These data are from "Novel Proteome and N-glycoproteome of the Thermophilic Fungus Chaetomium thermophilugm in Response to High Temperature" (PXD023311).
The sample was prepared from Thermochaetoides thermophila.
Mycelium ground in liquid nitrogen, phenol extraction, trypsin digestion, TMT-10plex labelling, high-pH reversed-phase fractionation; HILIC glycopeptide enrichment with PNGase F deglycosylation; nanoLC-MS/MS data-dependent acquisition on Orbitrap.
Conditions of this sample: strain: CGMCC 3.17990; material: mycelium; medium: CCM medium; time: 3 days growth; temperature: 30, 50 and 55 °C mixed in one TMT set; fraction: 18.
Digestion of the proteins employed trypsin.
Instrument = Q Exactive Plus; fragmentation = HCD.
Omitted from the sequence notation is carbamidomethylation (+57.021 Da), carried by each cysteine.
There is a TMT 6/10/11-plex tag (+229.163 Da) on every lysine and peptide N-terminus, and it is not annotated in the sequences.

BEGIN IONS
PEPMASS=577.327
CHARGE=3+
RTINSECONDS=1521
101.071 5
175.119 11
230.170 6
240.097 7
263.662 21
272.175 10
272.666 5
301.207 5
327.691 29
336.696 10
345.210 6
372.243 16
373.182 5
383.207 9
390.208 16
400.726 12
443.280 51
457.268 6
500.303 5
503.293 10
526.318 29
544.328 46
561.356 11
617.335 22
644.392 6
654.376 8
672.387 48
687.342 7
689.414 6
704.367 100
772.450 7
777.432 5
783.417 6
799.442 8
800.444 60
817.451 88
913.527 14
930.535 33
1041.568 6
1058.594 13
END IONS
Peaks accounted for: 175.12 [y1 +R]; 390.21 [y3 +SQ]; 503.29 [y4 +L]; 617.34 [y5 +N]; 704.37 [y6 +S]; 817.45 [y7 +L]; 930.54 [y8 +L]; 1058.59 [y9 +Q]; 301.21 [b1 +A]; 372.24 [b2 +A]; 443.28 [b3 +A]; 544.33 [b4 +T]; 672.39 [b5 +Q]; 800.44 [b6 +Q]; 913.53 [b7 +L]; 373.18 [y3-NH3]; 687.34 [y6-NH3]; 799.44 [y7-H2O]; 1041.57 [y9-NH3]; 526.32 [b4-H2O]; 654.38 [b5-H2O]; 783.42 [b6-NH3]; 644.39 [a5]; 772.45 [a6]; 101.07 [immonium Q]; 230.17 [tag ion]
Best candidate: AAATQQLLSNLSQR
Certainty: 99%
Modifications: only the fixed ones
Calculated mass: 1728.9685 Da
Share of listed intensity explained: 81%
Source protein: 26S proteasome regulatory subunit RPN2 (CTHT_0018170, G0S2R3)